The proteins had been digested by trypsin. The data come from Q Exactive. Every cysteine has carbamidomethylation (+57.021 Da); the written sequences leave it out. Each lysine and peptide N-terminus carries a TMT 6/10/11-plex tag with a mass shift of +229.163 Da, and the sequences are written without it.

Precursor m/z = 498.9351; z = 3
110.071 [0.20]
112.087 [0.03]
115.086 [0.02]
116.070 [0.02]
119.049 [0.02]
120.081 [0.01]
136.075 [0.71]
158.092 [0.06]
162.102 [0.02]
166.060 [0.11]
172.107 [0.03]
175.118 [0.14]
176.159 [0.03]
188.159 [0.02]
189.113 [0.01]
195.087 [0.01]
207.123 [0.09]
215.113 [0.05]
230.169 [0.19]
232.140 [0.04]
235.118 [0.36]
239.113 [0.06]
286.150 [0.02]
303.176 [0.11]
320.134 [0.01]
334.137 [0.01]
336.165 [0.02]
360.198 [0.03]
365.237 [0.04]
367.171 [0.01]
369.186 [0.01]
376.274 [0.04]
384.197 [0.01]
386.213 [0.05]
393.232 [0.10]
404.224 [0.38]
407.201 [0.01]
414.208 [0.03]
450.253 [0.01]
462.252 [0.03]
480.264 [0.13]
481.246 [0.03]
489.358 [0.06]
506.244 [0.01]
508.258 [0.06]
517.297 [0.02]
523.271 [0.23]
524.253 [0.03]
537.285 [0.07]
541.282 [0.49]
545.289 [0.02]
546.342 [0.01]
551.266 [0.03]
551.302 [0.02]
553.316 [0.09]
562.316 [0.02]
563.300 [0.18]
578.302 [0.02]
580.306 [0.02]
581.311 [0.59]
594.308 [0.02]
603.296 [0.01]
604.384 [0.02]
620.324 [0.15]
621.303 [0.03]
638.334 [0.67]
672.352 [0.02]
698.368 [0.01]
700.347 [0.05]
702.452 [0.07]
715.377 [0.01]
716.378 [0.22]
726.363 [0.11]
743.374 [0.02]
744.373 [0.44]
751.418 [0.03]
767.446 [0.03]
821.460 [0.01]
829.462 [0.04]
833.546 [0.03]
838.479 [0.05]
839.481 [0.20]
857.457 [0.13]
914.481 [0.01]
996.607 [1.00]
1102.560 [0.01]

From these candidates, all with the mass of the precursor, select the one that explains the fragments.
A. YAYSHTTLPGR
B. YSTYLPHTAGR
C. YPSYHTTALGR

B, sequence YSTYLPHTAGR.

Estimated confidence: very strong
Marked peaks: Y immonium at 136.075, y6 at 638.334, b3 at 581.311, y5 at 541.282, b4 at 744.373, y4 at 404.224, internal PH at 235.118, y5-H2O at 523.271, a4 at 716.378, H immonium at 110.071, intact tag at 230.169, b3-H2O at 563.300, y6-H2O at 620.324, y1 at 175.118, b5 at 857.457, b2 at 480.264, b4-H2O at 726.363, y3 at 303.176, b1 at 393.232, internal PH-CO at 207.123, a3 at 553.316, b7-H2O^2 at 537.285, internal HT at 239.113, y1-NH3 at 158.092, y4-H2O at 386.213, y2-NH3 at 215.113, a5 at 829.462, y2 at 232.140, a1 at 365.237, y6-NH3 at 621.303, R-NH3 immonium at 112.087, y7 at 751.418, b2-H2O at 462.252, y5-NH3 at 524.253, internal PHT at 336.165, y3-NH3 at 286.150, internal PHTA at 407.201, y10 at 1102.560, internal HTAG at 367.171, y8 at 914.481